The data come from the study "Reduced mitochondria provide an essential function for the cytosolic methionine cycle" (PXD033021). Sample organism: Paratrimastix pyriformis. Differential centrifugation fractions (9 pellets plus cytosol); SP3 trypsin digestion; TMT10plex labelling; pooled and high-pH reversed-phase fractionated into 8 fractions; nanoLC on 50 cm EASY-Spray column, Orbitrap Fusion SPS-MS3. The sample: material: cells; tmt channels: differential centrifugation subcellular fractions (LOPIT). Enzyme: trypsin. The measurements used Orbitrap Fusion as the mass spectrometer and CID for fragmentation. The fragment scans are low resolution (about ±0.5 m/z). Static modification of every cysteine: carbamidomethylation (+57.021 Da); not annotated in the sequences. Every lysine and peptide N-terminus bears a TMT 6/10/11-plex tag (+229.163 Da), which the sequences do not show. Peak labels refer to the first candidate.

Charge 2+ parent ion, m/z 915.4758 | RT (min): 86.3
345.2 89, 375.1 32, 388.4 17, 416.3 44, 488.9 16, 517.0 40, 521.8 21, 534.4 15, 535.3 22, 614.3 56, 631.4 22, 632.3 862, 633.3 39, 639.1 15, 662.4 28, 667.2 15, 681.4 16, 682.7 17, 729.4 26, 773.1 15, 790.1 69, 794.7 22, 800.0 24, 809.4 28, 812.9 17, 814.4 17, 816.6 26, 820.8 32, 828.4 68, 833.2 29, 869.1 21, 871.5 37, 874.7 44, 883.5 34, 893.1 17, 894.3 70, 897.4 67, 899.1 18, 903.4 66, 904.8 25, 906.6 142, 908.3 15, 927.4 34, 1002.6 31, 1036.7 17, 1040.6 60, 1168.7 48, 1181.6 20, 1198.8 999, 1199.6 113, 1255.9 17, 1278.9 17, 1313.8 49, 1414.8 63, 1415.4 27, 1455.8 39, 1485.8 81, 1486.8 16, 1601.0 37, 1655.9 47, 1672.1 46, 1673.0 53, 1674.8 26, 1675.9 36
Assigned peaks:
  375.1 y3 +AER
  662.4 y6 +SAE
  903.4 y8 +LQ
  1002.6 y9 +V
  1198.8 y11 +PV
  1313.8 y12 +D
  1414.8 y13 +T
  1485.8 y14 +A
  345.2 b1 +D
  416.3 b2 +A
  632.3 b4 +TD
  729.4 b5 +P
  828.4 b6 +V
  927.4 b7 +V
  1040.6 b8 +L
  1168.7 b9 +Q
  1455.8 b12 +SAE
  1655.9 b14 +AE
  614.3 b4-18
  906.6 p-18(2+)
  633.3 b4 isotope
  1199.6 y11 isotope
  1486.8 y14 isotope
Best hit: DATDPVVLQSAEAER
Confidence: almost certain, 99%
Lower-ranked matches: -
Chemical formula: C74[13C]4H129N20[15N]O29
Calculated mass: 1828.9370 Da
Mass error: +0.0 ppm
Intensity explained: 73%
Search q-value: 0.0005
Observed mass: 1828.937 Da
Termini: one end was not made by the enzyme
Order not fixed by the main ion series: S10-E12, A13-E14